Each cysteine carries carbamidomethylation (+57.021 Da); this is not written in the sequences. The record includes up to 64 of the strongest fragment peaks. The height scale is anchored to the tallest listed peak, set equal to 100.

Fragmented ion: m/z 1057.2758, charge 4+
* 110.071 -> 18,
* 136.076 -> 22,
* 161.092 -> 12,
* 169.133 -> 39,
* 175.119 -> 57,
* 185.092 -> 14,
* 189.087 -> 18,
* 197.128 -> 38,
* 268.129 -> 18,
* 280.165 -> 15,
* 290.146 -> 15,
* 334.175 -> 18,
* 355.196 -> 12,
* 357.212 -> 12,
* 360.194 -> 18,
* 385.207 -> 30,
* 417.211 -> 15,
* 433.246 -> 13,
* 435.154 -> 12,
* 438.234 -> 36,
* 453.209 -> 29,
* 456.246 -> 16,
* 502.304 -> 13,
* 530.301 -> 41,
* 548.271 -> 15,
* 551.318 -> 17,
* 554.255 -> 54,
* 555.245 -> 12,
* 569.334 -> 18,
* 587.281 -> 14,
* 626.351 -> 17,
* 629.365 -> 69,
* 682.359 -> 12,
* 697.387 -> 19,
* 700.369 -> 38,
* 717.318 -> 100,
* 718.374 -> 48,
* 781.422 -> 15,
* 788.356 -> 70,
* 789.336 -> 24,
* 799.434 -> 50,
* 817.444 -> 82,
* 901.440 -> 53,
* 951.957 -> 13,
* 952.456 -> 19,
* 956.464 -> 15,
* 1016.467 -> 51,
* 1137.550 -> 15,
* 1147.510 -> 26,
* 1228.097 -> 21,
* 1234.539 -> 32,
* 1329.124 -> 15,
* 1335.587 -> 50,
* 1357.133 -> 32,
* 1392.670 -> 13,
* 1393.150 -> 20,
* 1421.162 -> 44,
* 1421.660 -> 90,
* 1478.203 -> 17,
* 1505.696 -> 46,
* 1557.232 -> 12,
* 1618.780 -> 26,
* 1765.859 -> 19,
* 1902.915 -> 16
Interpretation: TSPVYGLVPSLGTLGAGSDYAAFVHFLGITSMDLAYTYDR
Conf.: 99%
Modifications: none; Chemical formula: C194H289N45O59S; Matched intensity: 81%; Organism: Mus musculus
Fragment assignments:
110.071 H immonium
136.076 Y immonium
161.092 a2
169.133 internal PV-CO
175.119 y1
185.092 internal SP
189.087 b2
197.128 internal PV
268.129 b3-H2O
290.146 y2
334.175 internal YGL
355.196 internal PSLG
357.212 a4
360.194 internal PVY
385.207 b4
417.211 internal PVYG
433.246 internal VYGL
435.154 internal TSMD
453.209 y3
456.246 internal PSLGT
548.271 b5
554.255 y4
587.281 b6-H2O
629.365 internal PVYGLV
700.369 b7-H2O
717.318 y5
718.374 b7
788.356 y6
799.434 b8-H2O
817.444 b8
901.440 y7
951.957 y16^2
952.456 y16^2 isotope
1016.467 y8
1137.550 y20-NH3^2
1147.510 y9
1234.539 y10
1335.587 y11
1357.133 y24^2
1421.162 y26^2
1421.660 y26^2 isotope
1505.696 y13
1618.780 y14
1765.859 y15
1902.915 y16

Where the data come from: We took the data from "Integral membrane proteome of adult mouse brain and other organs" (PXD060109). Organism(s): Mus musculus. Experimental condition: genotype: wild type; material: intestine; extract: integral membrane fraction (carbonate-extracted); time: adult. Digestion: trypsin.